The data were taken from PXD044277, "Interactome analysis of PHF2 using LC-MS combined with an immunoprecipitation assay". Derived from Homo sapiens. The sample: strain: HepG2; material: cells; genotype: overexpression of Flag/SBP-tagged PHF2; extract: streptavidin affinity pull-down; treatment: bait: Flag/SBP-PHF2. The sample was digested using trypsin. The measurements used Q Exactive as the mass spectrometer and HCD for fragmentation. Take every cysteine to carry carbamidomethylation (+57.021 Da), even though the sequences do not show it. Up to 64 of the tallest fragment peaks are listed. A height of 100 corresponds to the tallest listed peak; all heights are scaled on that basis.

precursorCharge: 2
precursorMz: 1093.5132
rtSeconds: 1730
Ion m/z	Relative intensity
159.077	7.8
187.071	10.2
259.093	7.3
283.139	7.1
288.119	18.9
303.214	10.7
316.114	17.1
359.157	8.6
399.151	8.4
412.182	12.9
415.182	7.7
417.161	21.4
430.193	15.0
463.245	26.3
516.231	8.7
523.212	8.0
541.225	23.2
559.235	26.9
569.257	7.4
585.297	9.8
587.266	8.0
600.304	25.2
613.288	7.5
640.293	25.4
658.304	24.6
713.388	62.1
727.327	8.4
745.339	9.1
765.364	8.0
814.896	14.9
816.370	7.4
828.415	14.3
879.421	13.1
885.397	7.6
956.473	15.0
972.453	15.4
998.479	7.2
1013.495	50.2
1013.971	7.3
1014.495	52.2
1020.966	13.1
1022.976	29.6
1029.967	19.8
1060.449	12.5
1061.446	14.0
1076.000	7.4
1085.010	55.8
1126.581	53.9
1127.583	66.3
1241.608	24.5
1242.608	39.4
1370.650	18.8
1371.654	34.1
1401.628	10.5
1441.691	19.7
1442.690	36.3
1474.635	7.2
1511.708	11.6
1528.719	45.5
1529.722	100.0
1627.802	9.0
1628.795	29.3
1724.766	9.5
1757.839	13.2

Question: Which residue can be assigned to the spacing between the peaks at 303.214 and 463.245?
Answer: Between the peaks lies a gap of 160.031, matching cysteine (C) with carbamidomethylation, for which the residue mass is 160.031.

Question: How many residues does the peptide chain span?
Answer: 21 residues in total.

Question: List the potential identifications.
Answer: AATGEEVSAEDLGGADLHCRK
Match probability: 99%
Could also be: none

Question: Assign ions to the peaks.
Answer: 303.21 -> y2 | 463.25 -> y3 | 600.30 -> y4 | 713.39 -> y5 | 828.42 -> y6 | 956.47 -> y8 | 1013.50 -> y9 | 1126.58 -> y10 | 1241.61 -> y11 | 1370.65 -> y12 | 1441.69 -> y13 | 1528.72 -> y14 | 430.19 -> b5 | 559.24 -> b6 | 658.30 -> b7 | 745.34 -> b8 | 816.37 -> b9 | 1060.45 -> b11 | 283.14 -> b4-H2O | 412.18 -> b5-H2O | 541.23 -> b6-H2O | 640.29 -> b7-H2O | 727.33 -> b8-H2O | 159.08 -> internal TG | 187.07 -> internal GE | 259.09 -> internal EE | 288.12 -> internal TGE | 316.11 -> internal GEE | 359.16 -> internal ATGE | 415.18 -> internal GEEV | 417.16 -> internal TGEE | 1014.50 -> y9 iso1 | 1061.45 -> b11 iso1 | 1127.58 -> y10 iso1

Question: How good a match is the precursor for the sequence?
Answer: Theoretical m/z = 1093.5108, thus error = +2.2 ppm.

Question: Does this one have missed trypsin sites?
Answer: 1, located after R20.

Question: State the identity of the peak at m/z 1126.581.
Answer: m/z 1126.581 is due to y10, that is, the last 10 residues (LGGADLHCRK), charge 1+.